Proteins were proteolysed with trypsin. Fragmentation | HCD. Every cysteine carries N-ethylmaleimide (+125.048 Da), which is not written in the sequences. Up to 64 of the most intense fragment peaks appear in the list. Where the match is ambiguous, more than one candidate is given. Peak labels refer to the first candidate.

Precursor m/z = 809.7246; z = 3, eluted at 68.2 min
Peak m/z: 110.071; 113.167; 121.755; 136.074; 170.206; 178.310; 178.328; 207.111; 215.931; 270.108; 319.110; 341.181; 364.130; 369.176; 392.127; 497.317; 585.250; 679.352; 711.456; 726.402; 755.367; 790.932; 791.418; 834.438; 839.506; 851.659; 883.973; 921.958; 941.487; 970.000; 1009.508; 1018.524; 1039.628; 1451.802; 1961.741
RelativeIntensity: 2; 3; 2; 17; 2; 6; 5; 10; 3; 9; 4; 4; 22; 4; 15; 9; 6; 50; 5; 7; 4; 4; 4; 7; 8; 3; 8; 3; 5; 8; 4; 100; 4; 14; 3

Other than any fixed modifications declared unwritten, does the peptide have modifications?
The answer is no.

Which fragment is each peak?
497.32 → y4
711.46 → y6 +TL
839.51 → y7 +Q
1039.63 → y9 +TV
1451.80 → y12 +PEW
726.40 → y12++
790.93 → y13++ +E
834.44 → y14++ +S
883.97 → y15++ +V
941.49 → y16++ +D
970.00 → y17++ +G
1018.52 → y18++ +P
679.35 → y18+++
755.37 → y19+++ +C
392.13 → b2 +YC
1009.51 → y18-H2O++
364.13 → a2
270.11 → internal-PGD
369.18 → internal-PGDV
585.25 → internal-PGDVSE
136.07 → Y immonium

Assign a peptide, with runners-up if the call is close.
- YCPGDVSEPEWTVQTLPRPK - 0.99